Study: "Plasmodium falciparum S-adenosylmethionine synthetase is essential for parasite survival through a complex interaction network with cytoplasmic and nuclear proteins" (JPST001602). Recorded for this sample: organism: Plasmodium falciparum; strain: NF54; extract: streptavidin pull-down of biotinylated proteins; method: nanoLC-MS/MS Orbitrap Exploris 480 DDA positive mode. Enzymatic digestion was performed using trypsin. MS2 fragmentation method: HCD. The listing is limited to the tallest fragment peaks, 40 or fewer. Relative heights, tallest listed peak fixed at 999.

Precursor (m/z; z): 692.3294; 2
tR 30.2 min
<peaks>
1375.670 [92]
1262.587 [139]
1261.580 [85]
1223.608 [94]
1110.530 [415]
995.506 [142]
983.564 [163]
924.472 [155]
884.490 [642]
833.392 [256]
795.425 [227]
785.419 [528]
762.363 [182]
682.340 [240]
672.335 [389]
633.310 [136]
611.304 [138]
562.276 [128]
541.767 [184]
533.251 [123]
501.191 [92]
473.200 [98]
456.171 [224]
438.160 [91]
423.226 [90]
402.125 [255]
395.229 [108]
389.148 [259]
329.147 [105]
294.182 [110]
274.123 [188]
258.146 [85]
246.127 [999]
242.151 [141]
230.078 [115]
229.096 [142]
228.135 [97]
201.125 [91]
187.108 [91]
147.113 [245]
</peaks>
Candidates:
  C[Carbamidomethyl]LDAEIASTFEK, probability 99%
Elemental formula: C59H94N14O22S; Mass error: +3.9 ppm; Share of listed intensity explained: 41%; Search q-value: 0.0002; Observed mass: 1382.644 Da; Specificity: one end was not made by the enzyme; Residues the ladder does not order: S8-T9, F10-E11
Identified fragments: 147.113 is y1 | 423.226 is y3 | 611.304 is y5 | 682.340 is y6 | 795.425 is y7 | 924.472 is y8 | 995.506 is y9 | 1110.530 is y10 | 1223.608 is y11 | 274.123 is b2 | 389.148 is b3 | 258.146 is y2-H2O | 246.127 is a2